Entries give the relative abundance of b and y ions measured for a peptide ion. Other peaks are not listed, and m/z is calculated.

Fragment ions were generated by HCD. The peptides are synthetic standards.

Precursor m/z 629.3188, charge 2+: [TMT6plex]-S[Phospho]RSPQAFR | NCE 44
175.119 10000 = y1 / 309.672 500 = y5++ / 322.187 600 = y2 / 393.224 900 = y3 / 431.238 300 = y7++ / 521.283 400 = y4 / 618.336 3101 = y5 / 705.368 2600 = y6

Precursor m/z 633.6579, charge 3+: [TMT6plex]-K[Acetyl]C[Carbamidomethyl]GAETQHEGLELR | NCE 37
175.119 4700 = y1 / 280.657 900 = b2++ / 288.203 8901 = y2 / 309.168 1100 = b3++ / 344.686 600 = b4++ / 400.276 3701 = b1 / 409.207 800 = b5++ / 417.246 1000 = y3 / 427.230 2800 = y7++ / 459.731 1200 = b6++
530.330 500 = y4 / 541.783 300 = y9++ / 560.306 1600 = b2 / 587.351 10000 = y5 / 592.290 1000 = b8++ / 617.328 5601 = b3 / 656.811 900 = b9++ / 685.322 1300 = b10++ / 688.365 7500 = b4 / 716.394 8701 = y6
817.408 5498 = b5 / 853.453 5098 = y7 / 918.455 3101 = b6 / 981.511 1000 = y8 / 1046.514 3000 = b7 / 1082.559 400 = y9

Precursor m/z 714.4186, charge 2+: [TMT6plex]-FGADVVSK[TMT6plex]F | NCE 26
377.239 2200 = b1 / 434.260 1000 = b2 / 505.297 1100 = b3 / 523.344 600 = y2 / 610.376 3301 = y3 / 620.324 10000 = b4 / 631.879 5498 = b8++ / 709.445 2600 = y4 / 719.393 2700 = b5 / 808.513 7700 = y5
818.461 2600 = b6 / 923.540 2100 = y6 / 1051.599 3401 = y8

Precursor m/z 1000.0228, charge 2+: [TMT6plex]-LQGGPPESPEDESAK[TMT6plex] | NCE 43
343.254 10000 = b1 / 376.276 6001 = y1 / 447.313 2900 = y2 / 471.313 6699 = b2 / 502.759 100 = y7++ / 528.334 4700 = b3 / 534.345 3501 = y3 / 585.356 7202 = b4 / 663.387 3401 = y4 / 682.409 1100 = b5
707.849 200 = y11++ / 778.414 1300 = y5 / 907.457 300 = y6 / 908.504 1200 = b7 / 995.536 600 = b8 / 1004.510 2400 = y7 / 1091.542 1000 = y8 / 1220.584 200 = y9 / 1317.637 500 = y10 / 1336.658 200 = b11
1414.690 200 = y11

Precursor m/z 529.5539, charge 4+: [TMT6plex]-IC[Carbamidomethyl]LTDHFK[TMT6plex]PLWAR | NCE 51
175.119 5098 = y1 / 246.156 1000 = y2 / 343.254 8501 = b1 / 432.235 1300 = y3 / 485.255 400 = b6++ / 500.319 800 = y6++ / 503.285 10000 = b2 / 545.319 900 = y4 / 573.853 600 = y7++ / 616.369 1801 = b3
642.372 4600 = y5 / 717.417 1100 = b4 / 832.444 5000 = b5 / 969.503 200 = b6 / 999.630 200 = y6 / 1146.698 200 = y7